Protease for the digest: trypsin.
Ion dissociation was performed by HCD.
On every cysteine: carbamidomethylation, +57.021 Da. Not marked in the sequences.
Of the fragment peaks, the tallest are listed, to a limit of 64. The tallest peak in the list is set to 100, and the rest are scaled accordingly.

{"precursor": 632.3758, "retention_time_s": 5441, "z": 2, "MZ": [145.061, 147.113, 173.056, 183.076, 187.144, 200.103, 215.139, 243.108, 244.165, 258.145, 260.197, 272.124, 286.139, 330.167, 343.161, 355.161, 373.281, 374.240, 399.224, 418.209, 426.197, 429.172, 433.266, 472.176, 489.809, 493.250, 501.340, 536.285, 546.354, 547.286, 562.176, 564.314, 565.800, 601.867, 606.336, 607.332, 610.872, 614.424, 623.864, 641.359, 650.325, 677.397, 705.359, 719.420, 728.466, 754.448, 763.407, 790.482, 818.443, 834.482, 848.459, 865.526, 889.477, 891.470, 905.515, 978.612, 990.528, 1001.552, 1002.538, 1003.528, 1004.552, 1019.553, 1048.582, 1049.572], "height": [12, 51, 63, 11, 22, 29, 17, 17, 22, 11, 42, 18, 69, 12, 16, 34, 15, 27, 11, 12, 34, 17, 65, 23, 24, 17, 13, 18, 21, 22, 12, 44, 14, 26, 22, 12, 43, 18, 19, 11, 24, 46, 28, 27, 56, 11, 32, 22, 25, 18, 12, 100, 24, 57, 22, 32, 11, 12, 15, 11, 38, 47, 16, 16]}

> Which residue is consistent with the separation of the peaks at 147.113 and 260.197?
Gap 113.084: leucine or isoleucine (L/I), residue mass 113.084.

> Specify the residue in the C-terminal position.
Lysine, symbol K.

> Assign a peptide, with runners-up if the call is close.
  [Carbamyl]-ELLHNIQLLK: very high, 99%

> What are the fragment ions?
a1 at 145.061; y1 at 147.113; b1 at 173.056; a2 at 258.145; y2 at 260.197; b2 at 286.139; y3 at 373.281; b3 at 399.224; y7++ at 433.266; y8++ at 489.809; internal HNIQ at 493.250; y4 at 501.340; b4 at 536.285; y9++ at 546.354; y5 at 614.424; parent-NH3++ at 623.864; b5 at 650.325; y6 at 728.466; b6 at 763.407; y7 at 865.526; b7 at 891.470; y8 at 978.612; b8 at 1004.552

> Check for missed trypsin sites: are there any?
No site was missed.